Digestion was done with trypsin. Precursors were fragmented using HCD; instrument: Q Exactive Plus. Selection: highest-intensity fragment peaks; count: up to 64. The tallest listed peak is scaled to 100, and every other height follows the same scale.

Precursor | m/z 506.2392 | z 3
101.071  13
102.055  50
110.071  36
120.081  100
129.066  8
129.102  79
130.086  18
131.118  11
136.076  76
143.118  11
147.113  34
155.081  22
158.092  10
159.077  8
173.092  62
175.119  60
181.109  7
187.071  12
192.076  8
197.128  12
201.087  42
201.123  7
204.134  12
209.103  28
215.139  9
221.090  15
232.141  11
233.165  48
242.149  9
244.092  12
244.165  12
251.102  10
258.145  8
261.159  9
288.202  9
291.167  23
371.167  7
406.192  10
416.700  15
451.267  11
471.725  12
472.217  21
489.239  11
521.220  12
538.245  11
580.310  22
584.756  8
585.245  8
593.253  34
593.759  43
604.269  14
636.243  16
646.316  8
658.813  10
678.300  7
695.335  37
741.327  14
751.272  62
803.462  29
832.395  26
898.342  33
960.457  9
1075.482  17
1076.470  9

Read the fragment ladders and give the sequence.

The 3+ precursor ion, m/z 506.2392, has neutral mass 1515.696 Da.

y ions: C-terminus first, starting mass water plus a proton (19.018):
y1 175.119: +156.101 = R
y2 288.202: +113.083 = L/I
y3 451.267: +163.065 = Y
y4 580.310: +129.043 = E
y5 695.335: +115.025 = D
y6 832.395: +137.060 = H
y7 960.457: +128.062 = Q
y8 1075.482: +115.025 = D
The gap from the last y ion to the whole peptide (MH+) is 441.22, which corresponds to residues left unassigned

So far the sequence reads (441.22 Da)DQHDEYLR, with masses in place of the unread parts. L = Leu or Ile.

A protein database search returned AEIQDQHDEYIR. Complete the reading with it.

The gap of 441.22 is AEIQ, calculated 441.222.
Total: 1515.695 Da calculated, 1515.696 Da from the precursor.

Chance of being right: 0.99
Explained peaks:
101.071 immonium Q
102.055 immonium E
110.071 immonium H
136.076 immonium Y
158.092 y(1)-NH3
173.092 a(2)
175.119 y(1)
201.087 b(2)
288.202 y(2)
416.700 y(6)(2+)
451.267 y(3)
471.725 y(7)-H2O(2+)
472.217 y(7)-NH3(2+)
538.245 y(8)(2+)
580.310 y(4)
593.759 y(9)-NH3(2+)
658.813 y(10)(2+)
695.335 y(5)
832.395 y(6)
960.457 y(7)
1075.482 y(8)